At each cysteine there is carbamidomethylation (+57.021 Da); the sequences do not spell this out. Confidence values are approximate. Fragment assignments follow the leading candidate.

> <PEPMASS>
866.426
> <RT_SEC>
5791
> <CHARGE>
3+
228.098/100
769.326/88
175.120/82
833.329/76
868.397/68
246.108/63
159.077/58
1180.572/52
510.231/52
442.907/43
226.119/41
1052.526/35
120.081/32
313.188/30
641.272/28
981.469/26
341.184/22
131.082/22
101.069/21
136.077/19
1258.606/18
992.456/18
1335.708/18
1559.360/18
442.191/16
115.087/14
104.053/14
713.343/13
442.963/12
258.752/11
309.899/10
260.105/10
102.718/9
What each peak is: 104.053 is immonium M, 120.081 is immonium F, 131.082 is a2, 136.077 is immonium Y, 159.077 is b2, 175.120 is y1, 226.119 is int. PQ, 228.098 is b3-H2O, 246.108 is b3, 260.105 is int. QM, 313.188 is int. IQA, 341.184 is b4-H2O, 442.191 is int. PQSE, 510.231 is y4, 641.272 is y5, 769.326 is y6, 868.397 is y7, 981.469 is y8, 1052.526 is y9, 1180.572 is y10
Proposed sequence: SASIPQSEFEDIIQALVQMGYDR
Reliability: strong
Could also be: none found
Chemical formula: C113H177N29O39S
Calculated mass: 2596.2479 Da
Share of listed intensity explained: 75%
Bond coverage: 10 of 22
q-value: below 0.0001
Residues whose order the peaks leave open: S1-A2, I4-I13, G20-D22

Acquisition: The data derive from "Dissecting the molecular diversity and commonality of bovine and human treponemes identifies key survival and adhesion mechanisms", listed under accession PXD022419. Conditions of this sample: material: cell pellet. Peptides were produced with trypsin as the protease. Data were collected on Q Exactive.